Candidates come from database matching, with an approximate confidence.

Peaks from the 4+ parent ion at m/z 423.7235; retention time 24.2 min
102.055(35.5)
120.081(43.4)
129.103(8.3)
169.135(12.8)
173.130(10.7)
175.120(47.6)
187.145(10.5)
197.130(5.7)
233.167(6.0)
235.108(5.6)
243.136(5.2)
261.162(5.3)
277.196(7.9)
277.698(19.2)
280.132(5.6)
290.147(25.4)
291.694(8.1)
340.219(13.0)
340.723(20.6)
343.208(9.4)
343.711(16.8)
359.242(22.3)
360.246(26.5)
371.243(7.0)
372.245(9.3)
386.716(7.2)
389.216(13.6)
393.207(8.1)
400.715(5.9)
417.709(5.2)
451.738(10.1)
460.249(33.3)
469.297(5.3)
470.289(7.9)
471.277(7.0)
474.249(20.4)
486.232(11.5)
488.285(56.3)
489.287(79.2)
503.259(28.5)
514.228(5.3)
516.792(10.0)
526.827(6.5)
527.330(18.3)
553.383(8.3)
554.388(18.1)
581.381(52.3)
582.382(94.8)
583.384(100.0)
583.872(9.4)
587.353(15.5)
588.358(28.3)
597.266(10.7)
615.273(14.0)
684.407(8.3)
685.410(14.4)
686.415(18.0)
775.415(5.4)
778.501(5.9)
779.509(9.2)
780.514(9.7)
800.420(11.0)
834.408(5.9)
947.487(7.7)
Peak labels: 175.120 y1 +R | 290.147 y2 +D | 389.216 y3 +V | 503.259 y4 +N | 800.420 b7 | 400.715 b7(2+) | 947.487 b8 +F | 474.249 b8(2+) | 486.232 y4-17 | 615.273 y5-17 | 102.055 E immonium | 120.081 F immonium
Top hit: KDGKEELFLENVDR
Probability correct: 0.90
Close rivals: none in contention
Formula: C73H118N20O26; Mass error: +7.2 ppm; Source protein: Predicted RNA-binding protein (SAMN02745219_00572, A0A1M6C2Q7); Residues: 10-23; Precursor neutral mass: 1690.865 Da; Order taken from the database: K1-L7, L9-E10

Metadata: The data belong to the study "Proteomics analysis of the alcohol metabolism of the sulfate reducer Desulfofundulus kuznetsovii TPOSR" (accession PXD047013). The sample was sourced from Desulfofundulus sp. TPOSR. Experimental condition: strain: TPOSR (DSM 110707); genome: GCF_011393055.1; material: cells; treatment: lactate (20 mM) as electron donor; time: mid-exponential phase. Peptides were produced with trypsin as the protease. The measurements used Orbitrap Exploris 480 as the mass spectrometer and HCD for fragmentation.